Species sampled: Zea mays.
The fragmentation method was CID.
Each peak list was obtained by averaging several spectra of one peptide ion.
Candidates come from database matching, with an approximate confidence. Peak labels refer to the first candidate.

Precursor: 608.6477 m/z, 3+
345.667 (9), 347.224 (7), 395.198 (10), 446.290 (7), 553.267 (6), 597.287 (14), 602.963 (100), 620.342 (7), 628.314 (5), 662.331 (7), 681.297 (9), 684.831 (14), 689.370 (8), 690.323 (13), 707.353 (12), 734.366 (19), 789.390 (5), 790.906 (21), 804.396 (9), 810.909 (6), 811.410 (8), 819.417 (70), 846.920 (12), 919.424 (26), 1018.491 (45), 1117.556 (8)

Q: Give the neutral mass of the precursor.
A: 1822.921 Da, which is the difference m/z − 1.00728 multiplied by 3.

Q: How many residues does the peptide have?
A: It has 16 residues.

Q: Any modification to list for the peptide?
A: No, nothing to report.

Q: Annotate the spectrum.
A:
347.224 y3 +LSK
446.290 y4 +V
689.370 y6 +NE
804.396 y7 +D
919.424 y8 +D
1018.491 y9 +V
1117.556 y10 +V
684.831 y12²⁺ +NH
734.366 y13²⁺ +V
790.906 y14²⁺ +L
819.417 y15²⁺ +G
707.353 b6
810.909 y15-NH3²⁺
553.267 b5-NH3
690.323 b6-NH3
345.667 b6-NH3²⁺
789.390 b7-NH3
395.198 b7-NH3²⁺
681.297 b12-NH3²⁺
602.963 precursor-NH3³⁺
811.410 y15-NH3²⁺+i

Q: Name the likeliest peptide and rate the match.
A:
* WGLVNHVVDDNEVLSK | very strong

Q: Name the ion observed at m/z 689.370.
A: The m/z 689.370 peak is y6, meaning the last 6 residues (NEVLSK), charge 1+.